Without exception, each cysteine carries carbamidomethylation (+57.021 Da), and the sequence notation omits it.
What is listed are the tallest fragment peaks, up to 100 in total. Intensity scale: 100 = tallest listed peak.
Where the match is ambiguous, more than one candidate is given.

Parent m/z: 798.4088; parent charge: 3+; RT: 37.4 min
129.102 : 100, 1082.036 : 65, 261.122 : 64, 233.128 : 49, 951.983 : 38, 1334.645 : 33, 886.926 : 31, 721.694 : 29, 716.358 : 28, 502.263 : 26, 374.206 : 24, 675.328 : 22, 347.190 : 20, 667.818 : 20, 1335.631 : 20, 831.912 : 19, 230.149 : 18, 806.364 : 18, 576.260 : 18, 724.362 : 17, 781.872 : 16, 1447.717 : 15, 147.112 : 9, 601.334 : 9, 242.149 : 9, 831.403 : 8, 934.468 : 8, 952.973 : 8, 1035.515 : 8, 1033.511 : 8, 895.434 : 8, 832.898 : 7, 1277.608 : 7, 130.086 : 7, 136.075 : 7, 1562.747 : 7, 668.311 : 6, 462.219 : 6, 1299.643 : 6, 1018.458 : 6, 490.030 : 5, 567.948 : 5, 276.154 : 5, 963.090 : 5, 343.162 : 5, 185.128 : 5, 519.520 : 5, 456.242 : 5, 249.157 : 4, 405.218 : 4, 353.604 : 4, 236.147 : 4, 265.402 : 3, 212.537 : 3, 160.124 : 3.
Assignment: TKPYIQ(+0.98)VDIGGGQTKTFAPEEI (30%); TKPYIQVDIGGGQTKTFAPEEI as its M+1 isotope (25%)
Precursor neutral mass: 2392.205 Da
Peaks accounted for (best match):
- Imm-Y, 136.08
- b2, 230.15
- y13++, 667.82
- y14++, 724.36
- y15++, 781.87
- y7, 806.36
- y16++, 831.40
- y17-H2O++, 886.93
- y8, 934.47
- y9, 1035.52
- y12, 1277.61
- y13, 1334.65
- y14, 1447.72
- y15, 1562.75

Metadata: Organism: Homo sapiens. The technique used to fragment the peptides was HCD.